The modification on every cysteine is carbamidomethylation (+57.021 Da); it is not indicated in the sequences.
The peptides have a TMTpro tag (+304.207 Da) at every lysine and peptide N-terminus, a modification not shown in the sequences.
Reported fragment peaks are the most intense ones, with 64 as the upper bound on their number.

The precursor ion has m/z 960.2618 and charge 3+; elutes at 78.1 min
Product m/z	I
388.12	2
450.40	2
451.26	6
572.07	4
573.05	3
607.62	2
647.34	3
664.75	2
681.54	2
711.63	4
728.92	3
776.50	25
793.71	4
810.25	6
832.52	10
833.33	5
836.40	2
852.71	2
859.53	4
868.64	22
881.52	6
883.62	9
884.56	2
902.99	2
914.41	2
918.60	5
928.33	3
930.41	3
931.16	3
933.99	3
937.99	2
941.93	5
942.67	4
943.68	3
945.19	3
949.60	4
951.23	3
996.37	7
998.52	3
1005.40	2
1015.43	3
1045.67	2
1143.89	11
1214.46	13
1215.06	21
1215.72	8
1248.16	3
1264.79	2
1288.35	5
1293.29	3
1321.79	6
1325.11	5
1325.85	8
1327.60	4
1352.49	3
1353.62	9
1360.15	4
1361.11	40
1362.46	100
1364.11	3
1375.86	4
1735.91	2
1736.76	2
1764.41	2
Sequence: KVESLQEEIAFLKK (confidence 0.99)
PTMs: only the fixed ones
Molecular formula: C108[13C]28H228N22[15N]8O35
Explained intensity: 27%
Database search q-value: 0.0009
Species: Homo sapiens
Neutral mass: 2877.764 Da
Order not shown by the fragments: K1-Q6
Explained peaks:
y(1)	451.26
b(6)^2	647.34
y(7)^2	728.92
b(8)^2	776.50
y(8)^2	793.71
b(9)^2	832.52
b(10)^2	868.64
y(2)	883.62
y(2) M+1	884.56
b(11)^2	941.93
b(12)^2	998.52
y(4)	1143.89
b(13)^2 or y(5)	1214.46
b(10)	1735.91
b(10) M+1	1736.76

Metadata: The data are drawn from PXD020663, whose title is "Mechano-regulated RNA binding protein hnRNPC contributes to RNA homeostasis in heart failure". The sample under study is from Homo sapiens. Proteins were cut into peptides with trypsin. Fragmentation was carried out by CID, with Orbitrap Fusion Lumos as the instrument. The fragment scans are low resolution (about ±0.5 m/z).